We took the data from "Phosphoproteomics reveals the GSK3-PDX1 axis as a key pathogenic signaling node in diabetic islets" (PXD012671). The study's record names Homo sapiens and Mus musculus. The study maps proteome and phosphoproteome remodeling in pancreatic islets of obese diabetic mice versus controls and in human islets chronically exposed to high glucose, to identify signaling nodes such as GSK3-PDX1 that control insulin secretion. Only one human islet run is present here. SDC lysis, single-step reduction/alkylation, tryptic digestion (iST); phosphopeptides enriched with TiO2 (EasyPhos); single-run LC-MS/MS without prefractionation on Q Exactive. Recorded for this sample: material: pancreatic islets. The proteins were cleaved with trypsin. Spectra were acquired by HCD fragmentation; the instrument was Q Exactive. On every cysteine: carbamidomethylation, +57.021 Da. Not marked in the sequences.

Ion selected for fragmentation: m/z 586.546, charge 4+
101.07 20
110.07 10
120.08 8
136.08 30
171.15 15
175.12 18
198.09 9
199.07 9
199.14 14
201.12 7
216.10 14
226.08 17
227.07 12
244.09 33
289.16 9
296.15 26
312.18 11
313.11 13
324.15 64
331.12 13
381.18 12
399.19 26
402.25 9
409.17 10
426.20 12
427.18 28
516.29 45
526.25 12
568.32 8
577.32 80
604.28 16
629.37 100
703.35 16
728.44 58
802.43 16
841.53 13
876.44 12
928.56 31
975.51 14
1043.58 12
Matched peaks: 175.12: y1, 312.18: y2, 604.28: y4, 703.35: y5, 802.43: y6, 101.07: imm. Q, 110.07: imm. H, 136.08: imm. Y
Match: YQQHQESLSAQLQVVYEHR 0.90
PTMs: none
Chemical formula: C102H155N31O33
Calculated monoisotopic mass: 2342.1404 Da
Share of listed intensity explained: 16%
Backbone bonds with an ion: 5 of 18
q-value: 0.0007
Likely interfering peptide: QDSLVINLNR, 2+, precursor 586.33. Ions: 244.09: b2, 289.16: y2, 331.12: b3, 402.25: y3, 516.29: y4, 629.37: y5, 728.44: y6, 841.53: y7, 928.56: y8, 1043.58: y9